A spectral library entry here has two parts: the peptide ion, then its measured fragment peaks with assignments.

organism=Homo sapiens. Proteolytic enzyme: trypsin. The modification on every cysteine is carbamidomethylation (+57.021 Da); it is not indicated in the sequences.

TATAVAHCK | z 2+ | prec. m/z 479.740
117.268 0.05
175.320 0.04
209.103 0.14 <int(AH)>
226.116 0.05
238.916 0.05
240.102 0.06
247.878 0.05
256.127 0.12 <b3-H2O>
281.158 0.05
290.162 0.10
291.119 0.04
299.097 0.05
307.141 0.48 <y2>
307.656 0.10 <y5 2+>
307.964 0.06
309.140 0.06
316.108 0.06
317.172 0.05
327.166 0.06 <b4-H2O>
335.172 0.05
343.669 0.05
345.804 0.05
351.217 0.07
369.808 0.04
379.204 0.05
385.192 0.07 <y7-NH3 2+>
387.143 0.09
389.162 0.04
393.701 0.15 <y7 2+>
425.207 0.04
426.191 0.08 <y3-H2O>
436.236 0.06
440.204 0.05
440.214 0.07
444.202 0.52 <y3>
450.219 0.05
452.258 0.12
460.685 0.06
462.242 0.10
468.205 0.06
471.237 0.05 <precursor-NH3 2+>
487.213 0.05
515.239 1.00 <y4>
515.277 0.05 <b6>
535.263 0.04
539.243 0.05
557.246 0.06
596.293 0.04
612.292 0.05
614.304 0.82 <y5>
622.276 0.09
624.349 0.06
640.280 0.05
640.294 0.05
640.305 0.05
650.259 0.04
685.344 0.75 <y6>
696.376 0.05
742.360 0.10
751.389 0.04
786.394 0.94 <y7>
831.384 0.04
857.422 0.06 <y8>
857.444 0.05
P(correct): 0.99